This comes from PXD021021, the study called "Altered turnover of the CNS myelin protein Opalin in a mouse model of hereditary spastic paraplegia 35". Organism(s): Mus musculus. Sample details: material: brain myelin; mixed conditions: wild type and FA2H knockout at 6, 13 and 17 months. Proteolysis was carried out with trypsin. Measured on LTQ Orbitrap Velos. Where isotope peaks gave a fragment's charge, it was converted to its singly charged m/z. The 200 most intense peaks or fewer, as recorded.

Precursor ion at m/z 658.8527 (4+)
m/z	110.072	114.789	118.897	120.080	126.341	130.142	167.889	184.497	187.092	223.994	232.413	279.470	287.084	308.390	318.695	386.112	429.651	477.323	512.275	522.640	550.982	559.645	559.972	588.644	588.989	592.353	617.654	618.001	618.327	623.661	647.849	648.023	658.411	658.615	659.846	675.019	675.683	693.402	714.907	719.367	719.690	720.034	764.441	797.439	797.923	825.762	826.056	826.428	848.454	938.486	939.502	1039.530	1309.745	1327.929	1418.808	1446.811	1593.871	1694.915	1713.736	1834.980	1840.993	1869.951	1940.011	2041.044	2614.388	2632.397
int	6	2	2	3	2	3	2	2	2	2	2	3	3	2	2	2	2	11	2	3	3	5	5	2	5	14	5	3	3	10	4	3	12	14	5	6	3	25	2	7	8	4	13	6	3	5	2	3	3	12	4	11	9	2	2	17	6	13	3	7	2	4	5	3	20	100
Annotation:
y2 477.32
y3 592.35
y4 693.40
y5 764.44
y6 938.49
y7 1039.53
b7 1309.75
b8 1446.81
b9 1593.87
b9 2+ 797.44
b10 1694.92
b11 3+ 623.66
b12 1940.01
b13 2041.04
b14 3+ 719.37
b8-H2O 2+ 714.91
a8 1418.81
precursor 2632.40
Imm-H 110.07
Imm-F 120.08
reporter ion 130.14
Candidate peptides:
1) [+229.1629]-DTK[+229.1629]EIYTHFTC[+71.0371]ATDTK[+229.1629]: very strong, 99%
Theoretical neutral mass: 2631.3823 Da | Mass error: -0.2 ppm | Intensity explained: 61% | Bond coverage: 8 of 15 | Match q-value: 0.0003